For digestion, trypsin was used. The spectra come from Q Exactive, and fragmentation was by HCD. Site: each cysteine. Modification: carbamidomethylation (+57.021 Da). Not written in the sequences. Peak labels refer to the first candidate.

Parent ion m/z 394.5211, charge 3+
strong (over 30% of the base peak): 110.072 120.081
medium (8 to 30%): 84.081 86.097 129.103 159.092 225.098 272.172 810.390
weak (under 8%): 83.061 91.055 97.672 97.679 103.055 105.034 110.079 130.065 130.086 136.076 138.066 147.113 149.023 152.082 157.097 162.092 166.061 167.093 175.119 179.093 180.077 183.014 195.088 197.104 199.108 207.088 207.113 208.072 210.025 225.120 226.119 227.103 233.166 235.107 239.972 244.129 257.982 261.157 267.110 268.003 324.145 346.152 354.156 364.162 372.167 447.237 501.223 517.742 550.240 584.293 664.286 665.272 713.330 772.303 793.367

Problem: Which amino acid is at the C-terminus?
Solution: Lysine, i.e. K.

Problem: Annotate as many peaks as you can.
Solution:
84.08 imm. K-NH3
110.07 imm. H
120.08 imm. F
129.10 y1-H2O+
130.09 y1-NH3+
147.11 y1+
159.09 imm. W
197.10 internal SH-CO
199.11 internal PE-CO
207.09 internal SH-H2O
207.11 a2+
225.10 internal SH
227.10 internal PE
235.11 b2+
244.13 y2-NH3+
261.16 y2+
267.11 internal EH
324.15 internal HW
346.15 internal HPE-H2O
354.16 b3-H2O+
364.16 internal HPE
372.17 b3+
447.24 y3+
501.22 internal HPEH
517.74 y8++
550.24 internal PEHW
584.29 y4+
664.29 internal PEHWN
713.33 y5+
793.37 y6-NH3+
810.39 y6+

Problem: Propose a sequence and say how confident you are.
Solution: {"FSHPEHWNK": "almost certain"}

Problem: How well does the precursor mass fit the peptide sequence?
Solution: By calculation the m/z is 394.5211, which means an error of +0.1 ppm.

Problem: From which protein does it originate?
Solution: Enoyl-CoA hydratase/isomerase domain-containing protein (LtaPh_3633800, A0A640KUU3, Leishmania tarentolae), residues 155 to 163 (other genes whose proteins hold it: 4).

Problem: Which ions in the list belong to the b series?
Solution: b2 and b3.

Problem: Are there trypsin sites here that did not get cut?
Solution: None were missed.